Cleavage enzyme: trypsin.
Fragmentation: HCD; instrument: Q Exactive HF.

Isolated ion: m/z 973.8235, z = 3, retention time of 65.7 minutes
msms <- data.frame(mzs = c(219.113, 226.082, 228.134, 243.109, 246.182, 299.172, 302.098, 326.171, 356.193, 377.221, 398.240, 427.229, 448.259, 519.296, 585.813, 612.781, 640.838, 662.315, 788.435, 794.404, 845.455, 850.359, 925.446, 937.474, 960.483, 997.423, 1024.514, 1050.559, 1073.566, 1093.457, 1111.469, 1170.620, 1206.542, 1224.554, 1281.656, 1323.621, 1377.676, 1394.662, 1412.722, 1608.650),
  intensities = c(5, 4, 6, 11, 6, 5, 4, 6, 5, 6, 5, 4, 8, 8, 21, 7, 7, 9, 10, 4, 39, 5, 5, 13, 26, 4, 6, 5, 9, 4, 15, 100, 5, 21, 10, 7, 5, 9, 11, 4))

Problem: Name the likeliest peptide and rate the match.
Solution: AFN[Deamidated]ADATSAFGGIVALNQPLDGPTAAAMVK - 85%; alternatively anything else - 15%

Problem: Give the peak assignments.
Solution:
246.18: y2
377.22: y3
448.26: y4
519.30: y5
788.44: y8
845.46: y9
960.48: y10
1073.57: y11
1170.62: y12
585.81: y12^2
1412.72: y14
219.11: b2
850.36: b9
997.42: b10
1111.47: b12
1224.55: b13
1323.62: b14
1394.66: b15
1281.66: y13-NH3
640.84: y13-H2O^2
1093.46: b12-H2O
1206.54: b13-H2O
228.13: int. LN
243.11: int. NQ
299.17: int. ALN
302.10: int. N[Deamidated]AD
326.17: int. PLD
356.19: int. LNQ
398.24: int. VALN
427.23: int. ALNQ

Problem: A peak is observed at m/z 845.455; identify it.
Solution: Ion: y9. m/z: 845.455. Corresponds to the last 9 residues (GPTAAAMVK), charge 1+.

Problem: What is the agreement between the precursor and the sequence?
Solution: Expected m/z 973.8234; deviation +0.1 ppm.